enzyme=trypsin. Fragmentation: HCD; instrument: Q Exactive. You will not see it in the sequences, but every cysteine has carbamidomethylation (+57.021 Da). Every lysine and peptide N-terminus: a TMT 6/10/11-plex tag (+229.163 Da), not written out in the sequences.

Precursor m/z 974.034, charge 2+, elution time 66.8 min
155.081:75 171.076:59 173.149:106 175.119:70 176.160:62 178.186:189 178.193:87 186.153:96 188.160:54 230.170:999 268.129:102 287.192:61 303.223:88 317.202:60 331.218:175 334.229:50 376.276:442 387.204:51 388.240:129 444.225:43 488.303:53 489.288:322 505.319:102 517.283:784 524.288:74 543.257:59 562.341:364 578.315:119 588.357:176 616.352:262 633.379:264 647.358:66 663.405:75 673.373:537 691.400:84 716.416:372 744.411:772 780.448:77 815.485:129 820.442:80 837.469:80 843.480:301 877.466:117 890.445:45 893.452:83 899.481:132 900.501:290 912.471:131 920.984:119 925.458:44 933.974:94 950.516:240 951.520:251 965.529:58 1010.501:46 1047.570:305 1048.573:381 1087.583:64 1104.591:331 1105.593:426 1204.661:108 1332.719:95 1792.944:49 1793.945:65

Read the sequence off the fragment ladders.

Converting the precursor at m/z 974.034 (2+) to neutral mass gives 1946.053 Da.

The y series goes from the C-terminus, and its starting value is water plus a proton (19.018):
y1 376.276: +357.258 = K(+229.16)
y2 505.319: +129.043 = E
y3 562.341: +57.022 = G
y4 633.379: +71.038 = A
y5 780.448: +147.069 = F
y6 837.469: +57.021 = G
y7 950.516: +113.047 = P(+15.99)
y8 1047.570: +97.054 = P
y9 1104.591: +57.021 = G
Spacing between the final y ion and MH+: 842.47 = residues left unassigned

From the N-terminus, the b series, with one proton (1.007) as its origin:
b1 331.218: +330.211 = T with the terminal +229.16
b2 388.240: +57.022 = G
b3 517.283: +129.043 = E
b4 616.352: +99.069 = V
b5 673.373: +57.021 = G
b6 744.411: +71.038 = A
b7 843.480: +99.069 = V
b8 900.501: +57.021 = G

The peptide that matches is TGEVGAVGPP[Oxidation]GFAGEK, with a calculated mass of 1946.051 Da.

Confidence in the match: 0.90
Assignments: [(155.081, "internal GP"), (171.076, "internal P[Oxidation]G"), (230.170, "intact tag"), (268.129, "internal GPP[Oxidation]"), (303.223, "a1"), (331.218, "b1"), (376.276, "y1"), (388.240, "b2"), (489.288, "a3"), (505.319, "y2"), (517.283, "b3"), (524.288, "y8²⁺"), (543.257, "internal PP[Oxidation]GFAG"), (562.341, "y3"), (588.357, "a4"), (616.352, "b4"), (633.379, "y4"), (673.373, "b5"), (716.416, "a6"), (744.411, "b6"), (780.448, "y5"), (815.485, "a7"), (820.442, "y6-NH3"), (837.469, "y6"), (843.480, "b7"), (900.501, "b8"), (950.516, "y7"), (951.520, "y7+i"), (965.529, "parent-NH3²⁺"), (1047.570, "y8"), (1048.573, "y8+i"), (1104.591, "y9"), (1105.593, "y9+i")]